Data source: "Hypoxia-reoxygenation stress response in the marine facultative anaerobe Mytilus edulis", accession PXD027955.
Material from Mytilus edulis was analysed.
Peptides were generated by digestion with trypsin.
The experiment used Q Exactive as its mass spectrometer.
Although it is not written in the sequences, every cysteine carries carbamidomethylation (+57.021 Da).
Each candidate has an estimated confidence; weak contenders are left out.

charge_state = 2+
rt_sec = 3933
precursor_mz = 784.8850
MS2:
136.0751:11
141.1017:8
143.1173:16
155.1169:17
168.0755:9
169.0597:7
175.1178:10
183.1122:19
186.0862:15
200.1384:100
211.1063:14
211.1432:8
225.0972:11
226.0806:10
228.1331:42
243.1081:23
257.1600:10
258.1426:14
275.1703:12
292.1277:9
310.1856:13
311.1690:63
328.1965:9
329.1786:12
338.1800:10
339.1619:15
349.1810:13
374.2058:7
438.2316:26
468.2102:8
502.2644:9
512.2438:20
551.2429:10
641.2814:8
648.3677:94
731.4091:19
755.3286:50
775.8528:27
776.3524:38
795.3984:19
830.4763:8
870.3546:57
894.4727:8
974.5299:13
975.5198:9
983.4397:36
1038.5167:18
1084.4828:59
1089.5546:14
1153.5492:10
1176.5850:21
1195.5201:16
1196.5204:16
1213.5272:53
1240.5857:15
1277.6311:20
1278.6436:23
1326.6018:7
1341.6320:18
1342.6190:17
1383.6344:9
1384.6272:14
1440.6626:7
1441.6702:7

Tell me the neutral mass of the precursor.
Neutral mass = 2 × (m/z − 1.00728) = 1567.755 Da.

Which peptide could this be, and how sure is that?
NLTSDGSVM(+15.99)PLYQK, probability 99%

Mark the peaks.
136.08 → imm. Y
200.14 → a2
211.11 → b2-17
228.13 → b2
257.16 → y2-18
258.14 → y2-17
275.17 → y2
311.17 → b3-18
329.18 → b3
374.21 → internal PLY
438.23 → y3
502.26 → internal PLYQ
648.37 → y5
731.41 → y6-64
795.40 → y6
830.48 → y7-64
894.47 → y7
974.53 → y9-64
1038.52 → y9
1089.55 → y10-64
1153.55 → y10
1176.59 → y11-64
1240.59 → y11
1277.63 → y12-64
1278.64 → y12-64 M+1
1341.63 → y12

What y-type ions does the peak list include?
y2, y3, y5, y6, y7, y9, y10, y11 and y12.